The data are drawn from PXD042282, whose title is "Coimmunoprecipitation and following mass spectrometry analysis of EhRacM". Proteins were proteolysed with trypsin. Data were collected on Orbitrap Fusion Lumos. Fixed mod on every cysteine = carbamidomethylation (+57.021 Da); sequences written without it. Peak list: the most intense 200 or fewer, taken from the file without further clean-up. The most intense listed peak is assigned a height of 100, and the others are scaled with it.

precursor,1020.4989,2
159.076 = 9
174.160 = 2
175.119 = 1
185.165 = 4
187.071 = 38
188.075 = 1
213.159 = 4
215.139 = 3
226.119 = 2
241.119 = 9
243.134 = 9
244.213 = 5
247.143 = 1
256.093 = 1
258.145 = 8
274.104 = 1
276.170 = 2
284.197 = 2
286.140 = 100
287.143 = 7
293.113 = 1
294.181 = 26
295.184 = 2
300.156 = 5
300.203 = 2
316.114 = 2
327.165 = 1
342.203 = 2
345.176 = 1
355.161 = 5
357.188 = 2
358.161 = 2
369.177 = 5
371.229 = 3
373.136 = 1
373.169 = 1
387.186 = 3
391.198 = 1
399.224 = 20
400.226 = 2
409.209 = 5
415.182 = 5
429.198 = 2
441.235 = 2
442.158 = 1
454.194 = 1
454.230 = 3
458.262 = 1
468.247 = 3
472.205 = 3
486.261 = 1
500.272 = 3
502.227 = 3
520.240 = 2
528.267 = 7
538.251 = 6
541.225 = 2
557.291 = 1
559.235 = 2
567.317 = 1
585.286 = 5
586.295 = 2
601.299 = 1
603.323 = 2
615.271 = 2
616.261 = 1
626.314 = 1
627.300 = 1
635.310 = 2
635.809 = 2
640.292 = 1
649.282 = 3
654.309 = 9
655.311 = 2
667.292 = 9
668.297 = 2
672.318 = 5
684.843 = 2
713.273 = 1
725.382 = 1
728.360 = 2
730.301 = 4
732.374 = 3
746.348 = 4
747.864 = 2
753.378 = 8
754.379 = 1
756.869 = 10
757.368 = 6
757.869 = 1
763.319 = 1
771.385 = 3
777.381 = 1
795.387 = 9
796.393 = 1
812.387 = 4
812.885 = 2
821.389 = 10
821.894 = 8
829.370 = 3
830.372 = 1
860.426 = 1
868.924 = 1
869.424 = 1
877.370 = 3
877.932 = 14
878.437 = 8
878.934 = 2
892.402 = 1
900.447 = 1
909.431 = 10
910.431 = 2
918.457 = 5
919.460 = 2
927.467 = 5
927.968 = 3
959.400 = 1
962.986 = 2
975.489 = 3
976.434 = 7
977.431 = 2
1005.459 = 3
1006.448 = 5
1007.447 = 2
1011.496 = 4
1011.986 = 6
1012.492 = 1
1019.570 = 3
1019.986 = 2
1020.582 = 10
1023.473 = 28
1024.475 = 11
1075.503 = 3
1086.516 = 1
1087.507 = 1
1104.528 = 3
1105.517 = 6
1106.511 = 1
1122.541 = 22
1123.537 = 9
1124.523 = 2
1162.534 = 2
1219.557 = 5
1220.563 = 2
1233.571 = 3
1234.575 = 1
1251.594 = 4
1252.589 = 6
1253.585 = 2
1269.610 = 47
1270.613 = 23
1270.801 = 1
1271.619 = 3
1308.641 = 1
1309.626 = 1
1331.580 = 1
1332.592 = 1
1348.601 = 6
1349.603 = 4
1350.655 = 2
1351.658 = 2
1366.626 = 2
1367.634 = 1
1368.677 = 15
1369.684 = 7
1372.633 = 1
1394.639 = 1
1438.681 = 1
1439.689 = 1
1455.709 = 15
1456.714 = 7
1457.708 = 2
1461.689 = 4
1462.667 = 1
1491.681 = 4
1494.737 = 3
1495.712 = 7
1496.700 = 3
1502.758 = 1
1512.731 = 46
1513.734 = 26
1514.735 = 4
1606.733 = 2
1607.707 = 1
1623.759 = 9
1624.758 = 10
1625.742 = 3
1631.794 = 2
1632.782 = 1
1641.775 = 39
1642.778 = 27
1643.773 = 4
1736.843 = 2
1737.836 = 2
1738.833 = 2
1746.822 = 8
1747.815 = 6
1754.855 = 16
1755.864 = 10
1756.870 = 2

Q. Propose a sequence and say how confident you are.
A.
  DAVIEGSVFVNNKEEDFK: 0.99

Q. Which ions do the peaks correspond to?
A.
a2 159.08
VI-CO internal 185.17
b2 187.07
b2 M+1 188.08
VI internal 213.16
IE-CO internal 215.14
IE internal 243.13
VF internal 247.14
EGS-H2O internal 256.09
a3 258.15
EGS internal 274.10
y2-H2O 276.17
AVI internal 284.20
b3 286.14
b3 M+1 287.14
y2 294.18
y2 M+1 295.18
IEG internal 300.16
VIE internal 342.20
NNK internal 357.19
KEE-H2O internal 369.18
a4 371.23
EGSV internal 373.17
KEE internal 387.19
y3-H2O 391.20
b4 399.22
b4 M+1 400.23
y3 409.21
a5 500.27
y4-H2O 520.24
b5 528.27
y4 538.25
a6 557.29
b6 585.29
b6 M+1 586.30
y10^2 635.31
y10^2 M+1 635.81
y5-H2O 649.28
b7-H2O 654.31
b7-H2O M+1 655.31
y5 667.29
y5 M+1 668.30
b7 672.32
y11^2 684.84
y12^2 728.36
y13-H2O^2 747.86
b8-H2O 753.38
b8-H2O M+1 754.38
y13^2 756.87
y13^2 M+1 757.37
y13^2 M+2 757.87
b8 771.39
y6-H2O 777.38
y6 795.39
y6 M+1 796.39
y14-H2O^2 812.39
y14-H2O^2 M+1 812.89
y14^2 821.39
y14^2 M+1 821.89
y15-H2O^2 868.92
y15-H2O^2 M+1 869.42
y15^2 877.93
y15^2 M+1 878.44
y15^2 M+2 878.93
y7-NH3 892.40
b9-H2O 900.45
y7 909.43
y7 M+1 910.43
b9 918.46
b9 M+1 919.46
y16^2 927.47
y16^2 M+1 927.97
y17^2 962.99
y8-H2O 1005.46
y8-NH3 1006.45
y8-NH3 M+1 1007.45
precursor-H2O^2 1011.50
precursor-NH3^2 1011.99
precursor-NH3^2 M+1 1012.49
y8 1023.47
y8 M+1 1024.48
y9-H2O 1104.53
y9-NH3 1105.52
y9-NH3 M+1 1106.51
y9 1122.54
y9 M+1 1123.54
y10-H2O 1251.59
y10-NH3 1252.59
y10-NH3 M+1 1253.59
y10 1269.61
y10 M+1 1270.61
y10 M+2 1271.62
y11-NH3 1351.66
y11 1368.68
y11 M+1 1369.68
y12-NH3 1438.68
y12-NH3 M+1 1439.69
y12 1455.71
y12 M+1 1456.71
y12 M+2 1457.71
y13-NH3 1495.71
b14 1502.76
y13 1512.73
y13 M+1 1513.73
y13 M+2 1514.74
y14-H2O 1623.76
y14-NH3 1624.76
b15 1631.79
y14 1641.78
y14 M+1 1642.78
y14 M+2 1643.77
y15-H2O 1736.84
y15-H2O M+1 1737.84
y15-H2O M+2 1738.83
b16 1746.82
b16 M+1 1747.82
y15 1754.86
y15 M+1 1755.86
y15 M+2 1756.87

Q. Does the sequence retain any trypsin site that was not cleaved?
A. 1, on the C-terminal side of K13.

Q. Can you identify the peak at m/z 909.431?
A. The peak at m/z 909.431 is y7: the last 7 residues (NKEEDFK), charge 1+.